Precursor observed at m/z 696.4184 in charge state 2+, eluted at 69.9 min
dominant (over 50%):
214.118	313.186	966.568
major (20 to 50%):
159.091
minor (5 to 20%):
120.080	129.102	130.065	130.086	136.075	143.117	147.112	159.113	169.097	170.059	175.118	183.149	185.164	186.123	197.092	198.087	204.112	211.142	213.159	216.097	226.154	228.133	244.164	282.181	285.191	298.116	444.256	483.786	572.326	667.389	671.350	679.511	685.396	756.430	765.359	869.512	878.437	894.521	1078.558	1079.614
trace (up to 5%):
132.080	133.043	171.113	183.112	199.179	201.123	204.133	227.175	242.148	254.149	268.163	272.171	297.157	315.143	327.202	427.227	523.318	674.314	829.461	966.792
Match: VNVLPLALQPTAR
Confidence in the match: confident
Molecular formula: C63H110N18O17
Calculated mass: 1390.8296 Da
Precursor error: -5.3 ppm
Intensity explained: 56%
From protein: Predicted gene, 61617 (Gm61617, A0ABA7IXC7)
Position in protein: 611-623
Organism: Mus musculus
Precursor neutral mass: 1390.822 Da
Order taken from the database: V1-N2, L8-Q9, P10-A12
Fragment ions: 175.118 [y1], 183.149 [int. LP-CO], 185.164 [int. VL-CO], 186.123 [a2], 197.092 [b2-NH3], 211.142 [int. LP], 213.159 [int. VL], 214.118 [b2], 242.148 [int. LQ], 282.181 [int. PLA], 285.191 [a3], 313.186 [b3], 327.202 [int. NVL], 427.227 [y4-NH3], 444.256 [y4], 483.786 [y9(2+)], 523.318 [b5], 667.389 [y6-H2O], 685.396 [y6], 756.430 [y7], 869.512 [y8], 966.568 [y9]

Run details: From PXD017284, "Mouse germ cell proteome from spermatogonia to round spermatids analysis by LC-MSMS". Organism(s): Mus musculus. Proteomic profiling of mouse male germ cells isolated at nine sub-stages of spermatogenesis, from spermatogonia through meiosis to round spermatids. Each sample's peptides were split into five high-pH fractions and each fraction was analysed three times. Sample conditions: material: male germ cells; fraction: fraction 5. The digestion used trypsin. Instrument: Q Exactive HF (fragmentation by HCD).